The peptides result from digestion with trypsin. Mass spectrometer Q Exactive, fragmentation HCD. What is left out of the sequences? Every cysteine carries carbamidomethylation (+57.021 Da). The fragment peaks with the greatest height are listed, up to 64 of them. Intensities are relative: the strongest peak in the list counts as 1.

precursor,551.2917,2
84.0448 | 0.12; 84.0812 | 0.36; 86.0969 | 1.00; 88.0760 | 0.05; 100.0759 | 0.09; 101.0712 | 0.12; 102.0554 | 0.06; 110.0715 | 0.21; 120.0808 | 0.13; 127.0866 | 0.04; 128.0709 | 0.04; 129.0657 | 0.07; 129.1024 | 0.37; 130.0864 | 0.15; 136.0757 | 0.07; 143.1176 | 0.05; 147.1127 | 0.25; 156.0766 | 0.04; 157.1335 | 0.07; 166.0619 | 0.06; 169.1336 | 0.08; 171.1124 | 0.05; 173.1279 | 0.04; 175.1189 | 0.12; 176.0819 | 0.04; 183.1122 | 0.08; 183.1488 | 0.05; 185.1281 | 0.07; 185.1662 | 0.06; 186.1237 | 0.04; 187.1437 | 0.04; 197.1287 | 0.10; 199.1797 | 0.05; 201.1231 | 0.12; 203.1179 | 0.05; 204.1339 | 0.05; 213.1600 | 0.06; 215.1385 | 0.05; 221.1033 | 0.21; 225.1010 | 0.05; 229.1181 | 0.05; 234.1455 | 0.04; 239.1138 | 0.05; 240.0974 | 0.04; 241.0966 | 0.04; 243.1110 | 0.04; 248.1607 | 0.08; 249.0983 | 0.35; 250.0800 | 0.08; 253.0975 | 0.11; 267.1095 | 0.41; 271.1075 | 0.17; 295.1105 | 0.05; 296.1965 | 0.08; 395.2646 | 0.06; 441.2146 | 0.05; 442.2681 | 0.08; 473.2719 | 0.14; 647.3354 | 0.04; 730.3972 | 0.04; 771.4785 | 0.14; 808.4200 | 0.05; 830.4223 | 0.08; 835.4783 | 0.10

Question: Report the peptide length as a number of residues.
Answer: 9 residues in total.

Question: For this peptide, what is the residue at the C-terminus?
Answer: Lysine, i.e. K.

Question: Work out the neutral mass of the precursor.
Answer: The m/z less the proton mass (1.00728), all multiplied by 2, is 1100.569 Da.

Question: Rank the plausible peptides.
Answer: EHPVVVFM[+15.9949]K (0.98)

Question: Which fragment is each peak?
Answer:
- 147.1127: y1
- 441.2146: y3
- 835.4783: y7
- 267.1095: b2
- 808.4200: b7
- 129.1024: y1-H2O
- 130.0864: y1-NH3
- 771.4785: y7-CH4SO
- 249.0983: b2-H2O
- 102.0554: a1
- 239.1138: a2
- 296.1965: PVV internal
- 395.2646: PVVV internal
- 84.0448: imm. E-H2O
- 84.0812: imm. K-NH3
- 110.0715: imm. H
- 120.0808: imm. F